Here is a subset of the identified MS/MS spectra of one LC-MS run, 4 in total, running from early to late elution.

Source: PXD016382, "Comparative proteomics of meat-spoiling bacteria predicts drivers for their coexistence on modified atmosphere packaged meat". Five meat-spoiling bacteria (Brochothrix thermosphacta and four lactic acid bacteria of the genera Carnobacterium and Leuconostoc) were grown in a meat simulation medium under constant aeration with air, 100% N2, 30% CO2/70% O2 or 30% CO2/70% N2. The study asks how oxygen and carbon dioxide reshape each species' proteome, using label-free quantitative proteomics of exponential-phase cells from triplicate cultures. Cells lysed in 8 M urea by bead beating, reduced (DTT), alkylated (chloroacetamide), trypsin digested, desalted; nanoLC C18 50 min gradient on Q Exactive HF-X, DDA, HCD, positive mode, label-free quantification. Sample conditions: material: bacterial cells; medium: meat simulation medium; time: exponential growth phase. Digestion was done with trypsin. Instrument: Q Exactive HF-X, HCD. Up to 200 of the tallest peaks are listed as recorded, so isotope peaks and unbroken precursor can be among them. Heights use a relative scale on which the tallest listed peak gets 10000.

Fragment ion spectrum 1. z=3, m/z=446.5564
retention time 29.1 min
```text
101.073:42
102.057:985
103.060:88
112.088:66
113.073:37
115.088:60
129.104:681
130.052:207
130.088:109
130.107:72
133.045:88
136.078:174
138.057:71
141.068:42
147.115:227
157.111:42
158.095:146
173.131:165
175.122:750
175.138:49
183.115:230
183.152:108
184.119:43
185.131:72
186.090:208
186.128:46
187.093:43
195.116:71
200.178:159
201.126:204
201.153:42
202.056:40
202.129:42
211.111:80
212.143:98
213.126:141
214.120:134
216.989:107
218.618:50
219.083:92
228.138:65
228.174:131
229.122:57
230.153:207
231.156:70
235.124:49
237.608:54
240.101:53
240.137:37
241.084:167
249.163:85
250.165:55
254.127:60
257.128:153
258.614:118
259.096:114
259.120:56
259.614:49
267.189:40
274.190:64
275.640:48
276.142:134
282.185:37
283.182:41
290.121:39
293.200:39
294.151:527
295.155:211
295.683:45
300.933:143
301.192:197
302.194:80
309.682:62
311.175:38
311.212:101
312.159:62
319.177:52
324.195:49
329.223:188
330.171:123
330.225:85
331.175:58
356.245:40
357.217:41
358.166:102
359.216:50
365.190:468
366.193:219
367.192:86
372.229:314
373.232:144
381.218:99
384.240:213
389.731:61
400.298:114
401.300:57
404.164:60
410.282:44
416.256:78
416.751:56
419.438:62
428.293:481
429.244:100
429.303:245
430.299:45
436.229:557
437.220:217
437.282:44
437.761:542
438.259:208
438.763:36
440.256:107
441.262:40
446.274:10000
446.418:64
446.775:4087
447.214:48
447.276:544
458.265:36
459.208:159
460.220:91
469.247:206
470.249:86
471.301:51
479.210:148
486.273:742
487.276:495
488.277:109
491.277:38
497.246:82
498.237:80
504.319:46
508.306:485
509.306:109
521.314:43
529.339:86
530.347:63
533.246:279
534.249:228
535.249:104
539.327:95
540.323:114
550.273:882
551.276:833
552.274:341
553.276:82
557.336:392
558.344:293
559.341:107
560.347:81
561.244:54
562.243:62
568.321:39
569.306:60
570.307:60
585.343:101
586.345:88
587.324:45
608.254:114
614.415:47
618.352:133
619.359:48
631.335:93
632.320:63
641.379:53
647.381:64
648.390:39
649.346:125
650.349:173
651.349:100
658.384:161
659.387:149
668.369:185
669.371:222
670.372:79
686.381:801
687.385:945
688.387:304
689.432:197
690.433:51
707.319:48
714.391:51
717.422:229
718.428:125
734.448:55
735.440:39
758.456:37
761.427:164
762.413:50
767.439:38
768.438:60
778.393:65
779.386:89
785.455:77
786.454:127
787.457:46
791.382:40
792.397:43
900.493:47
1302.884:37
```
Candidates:
  KASLAC(+57.02)VEC(+57.02)GSR (good, 90%)
Precursor mass error: +18.4 ppm | Explained intensity: 5% | Protein: Large ribosomal subunit protein bL33 (rpmG, A0A1D2KGP9)
Fragment annotation:
y1 175.122
y3 319.177
y4 479.210
y4^2+ 240.101
y5 608.254
y6 707.319
b5 471.301
b6 631.335
y1-NH3 158.095
y10-NH3^2+ 561.244
b2-NH3 183.115
imm(R-NH3) 112.088
imm(C(cam)) 133.045
b2-NH3 isotope 184.119

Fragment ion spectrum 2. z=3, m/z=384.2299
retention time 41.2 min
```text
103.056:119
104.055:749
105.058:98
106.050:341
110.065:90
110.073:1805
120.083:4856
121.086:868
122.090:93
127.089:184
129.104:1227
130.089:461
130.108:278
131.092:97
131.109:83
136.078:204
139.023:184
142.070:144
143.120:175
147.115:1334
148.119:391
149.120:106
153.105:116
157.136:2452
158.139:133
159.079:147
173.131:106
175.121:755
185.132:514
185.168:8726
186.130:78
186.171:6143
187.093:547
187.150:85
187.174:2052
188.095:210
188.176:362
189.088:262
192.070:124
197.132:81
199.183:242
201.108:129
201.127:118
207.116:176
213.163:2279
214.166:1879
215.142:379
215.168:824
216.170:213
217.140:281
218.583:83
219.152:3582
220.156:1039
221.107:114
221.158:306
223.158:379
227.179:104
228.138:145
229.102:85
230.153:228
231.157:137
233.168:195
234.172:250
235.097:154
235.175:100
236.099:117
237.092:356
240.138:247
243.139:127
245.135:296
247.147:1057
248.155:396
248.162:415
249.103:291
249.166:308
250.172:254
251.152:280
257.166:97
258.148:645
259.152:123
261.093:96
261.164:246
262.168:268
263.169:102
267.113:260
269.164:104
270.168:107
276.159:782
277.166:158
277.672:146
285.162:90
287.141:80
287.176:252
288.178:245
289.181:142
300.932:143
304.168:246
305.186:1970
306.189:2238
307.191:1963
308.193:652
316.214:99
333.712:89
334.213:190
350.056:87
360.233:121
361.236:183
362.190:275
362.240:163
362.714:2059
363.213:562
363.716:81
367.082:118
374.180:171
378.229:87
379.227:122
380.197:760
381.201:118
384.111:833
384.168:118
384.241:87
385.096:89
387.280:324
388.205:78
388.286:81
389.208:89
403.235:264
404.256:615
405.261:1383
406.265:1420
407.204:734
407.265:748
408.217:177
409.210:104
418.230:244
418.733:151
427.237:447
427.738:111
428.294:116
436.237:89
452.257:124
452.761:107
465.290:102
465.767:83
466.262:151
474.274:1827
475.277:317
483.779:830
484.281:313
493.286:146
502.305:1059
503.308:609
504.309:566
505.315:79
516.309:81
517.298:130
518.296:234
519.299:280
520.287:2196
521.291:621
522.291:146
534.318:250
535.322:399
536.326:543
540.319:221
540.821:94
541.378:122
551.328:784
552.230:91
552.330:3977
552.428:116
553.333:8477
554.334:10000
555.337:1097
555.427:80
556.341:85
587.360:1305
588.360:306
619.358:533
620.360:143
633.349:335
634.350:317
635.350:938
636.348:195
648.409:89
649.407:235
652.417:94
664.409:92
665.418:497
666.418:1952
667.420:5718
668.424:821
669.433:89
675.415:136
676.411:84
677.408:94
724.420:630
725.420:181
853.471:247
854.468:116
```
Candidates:
  ALLEHIAVER (good, 90%)
Precursor mass error: +15.0 ppm | Explained intensity: 13% | Protein: CCA-adding enzyme (cca, A0A1D2KUV8)
Fragment annotation:
y1 175.121
y2 304.168
y3 403.235
y4 474.274
y5 587.360
y6 724.420
y6^2+ 362.714
y7 853.471
y7^2+ 427.237
y7^3+ 285.162
y8^2+ 483.779
y9^2+ 540.319
b2 185.132
b6 677.408
y2-NH3 287.141
y7-H2O^2+ 418.230
a2 157.136
precursor-H2O^3+ 378.229
imm(H) 110.073
a2 isotope 158.139
y6^2+ isotope 363.213
y6^2+ 2nd isotope 363.716
y7-H2O^2+ isotope 418.733
y7^2+ isotope 427.738
y4 isotope 475.277
y8^2+ isotope 484.281
y9^2+ isotope 540.821
y5 isotope 588.360
y6 isotope 725.420
y7 isotope 854.468

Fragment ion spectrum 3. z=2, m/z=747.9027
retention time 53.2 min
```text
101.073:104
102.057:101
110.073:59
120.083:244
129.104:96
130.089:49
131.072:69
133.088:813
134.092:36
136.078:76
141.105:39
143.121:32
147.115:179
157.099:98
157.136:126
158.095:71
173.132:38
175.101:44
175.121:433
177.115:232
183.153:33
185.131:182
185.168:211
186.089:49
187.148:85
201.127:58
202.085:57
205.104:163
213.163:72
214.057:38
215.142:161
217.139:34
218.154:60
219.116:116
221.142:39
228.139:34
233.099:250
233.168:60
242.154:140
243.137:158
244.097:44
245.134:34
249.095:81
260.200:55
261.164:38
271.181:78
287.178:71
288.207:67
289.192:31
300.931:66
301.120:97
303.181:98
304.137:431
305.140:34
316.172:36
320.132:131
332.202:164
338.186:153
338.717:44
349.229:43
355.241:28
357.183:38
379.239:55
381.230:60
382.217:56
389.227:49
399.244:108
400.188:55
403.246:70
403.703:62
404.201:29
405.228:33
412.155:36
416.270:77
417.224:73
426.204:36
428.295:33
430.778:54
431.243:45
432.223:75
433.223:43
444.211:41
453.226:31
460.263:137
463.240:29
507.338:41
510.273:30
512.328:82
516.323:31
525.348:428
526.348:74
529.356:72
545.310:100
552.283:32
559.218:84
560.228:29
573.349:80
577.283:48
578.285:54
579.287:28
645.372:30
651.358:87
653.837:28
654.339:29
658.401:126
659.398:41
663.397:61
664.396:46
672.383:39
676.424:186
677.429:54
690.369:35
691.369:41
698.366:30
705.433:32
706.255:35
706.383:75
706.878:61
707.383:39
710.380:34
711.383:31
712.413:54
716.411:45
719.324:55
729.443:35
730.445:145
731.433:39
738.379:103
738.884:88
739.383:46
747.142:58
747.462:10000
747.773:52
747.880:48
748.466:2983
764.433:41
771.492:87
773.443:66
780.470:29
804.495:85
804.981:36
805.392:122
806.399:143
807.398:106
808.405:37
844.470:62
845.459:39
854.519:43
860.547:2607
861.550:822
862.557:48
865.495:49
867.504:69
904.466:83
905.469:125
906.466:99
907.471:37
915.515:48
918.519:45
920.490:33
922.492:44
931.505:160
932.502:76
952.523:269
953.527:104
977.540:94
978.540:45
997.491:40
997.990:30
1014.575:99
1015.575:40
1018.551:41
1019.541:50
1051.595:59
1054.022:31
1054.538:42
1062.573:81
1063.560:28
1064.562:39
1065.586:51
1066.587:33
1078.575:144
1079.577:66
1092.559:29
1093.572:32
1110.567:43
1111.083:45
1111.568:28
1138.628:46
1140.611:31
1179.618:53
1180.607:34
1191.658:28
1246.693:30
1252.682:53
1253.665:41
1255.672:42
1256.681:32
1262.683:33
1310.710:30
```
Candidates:
  TMALFSATM(+15.99)PPAIK (firm, 99%)
Precursor mass error: +19.1 ppm | Explained intensity: 9% | Protein: RNA helicase (deaD, A0A1D2KMV1)
Fragment annotation:
y1 147.115
y2 260.200
y4 428.295
y5 525.348
y6 672.383
y8 844.470
y9 931.505
y10 1078.575
y11 1191.658
b2 233.099
b3 304.137
b4 417.224
y1-H2O 129.104
y1-NH3 130.089
y8-CH4SO 780.470
y9-CH4SO 867.504
y10-CH4SO 1014.575
a2 205.104
a4 389.227
imm(F) 120.083
b3 isotope 305.140
y5 isotope 526.348
y9 isotope 932.502
y10-CH4SO isotope 1015.575
y10 isotope 1079.577
Probably mixed in: QGENFM(+15.99)ILLEQR (2+), giving y1 175.121, b2 186.089, y2 303.181, y3 432.223, y4 545.310, y5 658.401, y7 918.519, y8 1065.586

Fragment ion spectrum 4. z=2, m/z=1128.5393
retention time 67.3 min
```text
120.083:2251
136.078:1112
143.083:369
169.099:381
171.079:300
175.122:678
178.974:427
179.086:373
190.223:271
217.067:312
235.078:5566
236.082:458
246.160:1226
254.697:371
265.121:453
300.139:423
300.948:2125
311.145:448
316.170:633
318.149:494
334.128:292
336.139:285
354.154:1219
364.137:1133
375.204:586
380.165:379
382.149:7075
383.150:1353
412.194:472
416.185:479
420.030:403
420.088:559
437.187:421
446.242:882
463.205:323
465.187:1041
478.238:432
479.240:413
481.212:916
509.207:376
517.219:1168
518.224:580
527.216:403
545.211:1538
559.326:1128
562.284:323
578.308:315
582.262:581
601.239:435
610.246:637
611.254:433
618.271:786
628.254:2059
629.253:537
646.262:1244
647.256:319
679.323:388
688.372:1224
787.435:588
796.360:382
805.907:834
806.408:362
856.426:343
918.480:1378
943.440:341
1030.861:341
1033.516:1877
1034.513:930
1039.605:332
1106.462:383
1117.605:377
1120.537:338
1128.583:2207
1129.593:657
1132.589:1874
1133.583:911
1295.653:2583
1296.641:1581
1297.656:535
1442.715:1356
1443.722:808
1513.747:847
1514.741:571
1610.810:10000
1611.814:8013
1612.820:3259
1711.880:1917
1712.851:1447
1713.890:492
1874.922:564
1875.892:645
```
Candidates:
  M(+15.99)SFYTPAFYVDMVELAEAR (firm, 99%)
Precursor mass error: +16.0 ppm | Explained intensity: 77% | Protein: Hydroxymethylglutaryl-CoA synthase (mvaS, A0A1D2L756)
Fragment annotation:
y1 175.122
y2 246.160
y3 375.204
y4 446.242
y5 559.326
y6 688.372
y7 787.435
y8 918.480
y9 1033.516
y10 1132.589
y11 1295.653
y12 1442.715
y13 1513.747
y14 1610.810
y14^2+ 805.907
y15 1711.880
y15^2+ 856.426
y16 1874.922
b2 235.078
b3 382.149
b4 545.211
b5 646.262
b2-CH4SO 171.079
b2-H2O 217.067
b3-CH4SO 318.149
b3-H2O 364.137
b4-CH4SO 481.212
b5-CH4SO 582.262
b5-H2O 628.254
a3 354.154
a4 517.219
a5 618.271
PA internal 169.099
YT internal 265.121
FY internal 311.145
PAF internal 316.170
FYT internal 412.194
PAFYV internal 578.308
imm(F) 120.083
imm(Y) 136.078
b2 isotope 236.082
b3 isotope 383.150
a4 isotope 518.224
b5-H2O isotope 629.253
y14^2+ isotope 806.408
y9 isotope 1034.513
y10 isotope 1133.583
y12 isotope 1443.722
y13 isotope 1514.741
y14 isotope 1611.814
y14 2nd isotope 1612.820